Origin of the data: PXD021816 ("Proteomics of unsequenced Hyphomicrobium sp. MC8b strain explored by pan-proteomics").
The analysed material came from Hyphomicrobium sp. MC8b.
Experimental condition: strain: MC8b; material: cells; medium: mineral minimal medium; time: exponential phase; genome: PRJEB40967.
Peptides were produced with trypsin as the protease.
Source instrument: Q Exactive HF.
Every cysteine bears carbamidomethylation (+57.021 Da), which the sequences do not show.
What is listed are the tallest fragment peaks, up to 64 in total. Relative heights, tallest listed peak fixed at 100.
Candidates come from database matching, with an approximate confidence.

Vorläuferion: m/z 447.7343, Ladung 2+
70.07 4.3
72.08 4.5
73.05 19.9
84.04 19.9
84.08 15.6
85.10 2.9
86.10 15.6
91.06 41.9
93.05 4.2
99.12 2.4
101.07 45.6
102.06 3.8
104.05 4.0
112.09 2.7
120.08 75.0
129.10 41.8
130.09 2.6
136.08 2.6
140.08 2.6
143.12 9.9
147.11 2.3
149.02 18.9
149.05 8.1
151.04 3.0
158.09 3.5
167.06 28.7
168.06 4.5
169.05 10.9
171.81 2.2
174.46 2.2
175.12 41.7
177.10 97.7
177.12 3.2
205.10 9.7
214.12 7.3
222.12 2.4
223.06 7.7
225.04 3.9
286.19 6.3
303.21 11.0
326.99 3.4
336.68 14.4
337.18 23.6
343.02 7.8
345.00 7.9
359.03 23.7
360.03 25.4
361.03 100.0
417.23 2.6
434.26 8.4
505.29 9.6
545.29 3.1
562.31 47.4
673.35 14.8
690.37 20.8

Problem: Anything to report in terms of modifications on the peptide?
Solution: No, none to report.

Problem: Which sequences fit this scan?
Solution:
1. GFQGAMKR (99%)

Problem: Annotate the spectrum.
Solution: 84.04 (imm(Q-NH3)), 84.08 (imm(K-NH3)), 101.07 (imm(Q)), 104.05 (imm(M)), 112.09 (imm(R-NH3)), 120.08 (imm(F)), 158.09 (y1-NH3), 175.12 (y1), 177.10 (a2), 205.10 (b2), 286.19 (y2-NH3), 303.21 (y2), 337.18 (y6-NH3²⁺), 417.23 (y3-NH3), 434.26 (y3), 505.29 (y4), 545.29 (y5-NH3), 562.31 (y5), 673.35 (y6-NH3), 690.37 (y6)